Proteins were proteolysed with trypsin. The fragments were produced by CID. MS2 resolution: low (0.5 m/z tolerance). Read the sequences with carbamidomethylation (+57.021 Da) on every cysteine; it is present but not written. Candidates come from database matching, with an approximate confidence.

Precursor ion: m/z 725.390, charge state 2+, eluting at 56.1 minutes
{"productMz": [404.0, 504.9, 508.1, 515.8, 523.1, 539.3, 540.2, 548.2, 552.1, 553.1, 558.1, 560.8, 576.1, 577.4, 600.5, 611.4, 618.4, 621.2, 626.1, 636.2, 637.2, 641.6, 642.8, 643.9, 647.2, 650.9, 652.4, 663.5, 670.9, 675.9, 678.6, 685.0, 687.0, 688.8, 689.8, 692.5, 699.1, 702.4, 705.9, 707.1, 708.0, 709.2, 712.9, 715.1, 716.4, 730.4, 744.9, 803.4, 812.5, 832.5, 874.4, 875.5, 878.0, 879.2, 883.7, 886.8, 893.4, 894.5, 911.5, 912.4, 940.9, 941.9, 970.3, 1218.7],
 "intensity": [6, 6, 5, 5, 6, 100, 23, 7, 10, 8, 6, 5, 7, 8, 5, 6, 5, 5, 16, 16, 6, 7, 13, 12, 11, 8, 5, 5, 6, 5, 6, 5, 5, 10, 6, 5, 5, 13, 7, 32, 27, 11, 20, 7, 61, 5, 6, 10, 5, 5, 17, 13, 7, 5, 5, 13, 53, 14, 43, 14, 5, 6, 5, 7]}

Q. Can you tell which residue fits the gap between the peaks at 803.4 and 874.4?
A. Difference 71.0, in line with alanine (A) (residue mass 71.0).

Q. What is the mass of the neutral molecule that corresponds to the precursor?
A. (m/z − 1.00728) × 2 = 1448.765 Da.

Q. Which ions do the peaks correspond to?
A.
y5 539.3
y5 isotope 540.2
b6 647.2
y12++ 675.9
y6 702.4
prec-H2O++ 716.4
b7-H2O 730.4
y7 803.4
y8 874.4
b8-H2O 893.4
b8-H2O isotope 894.5
b8 911.5
b8 isotope 912.4
b11 1218.7

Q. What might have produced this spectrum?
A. VVETFATYPPLGR
Certainty: near certain, 99%

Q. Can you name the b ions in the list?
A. b6, b8 and b11.

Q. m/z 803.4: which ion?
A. mz=803.4; ion=y7; description=the last 7 residues (TYPPLGR), charge 1+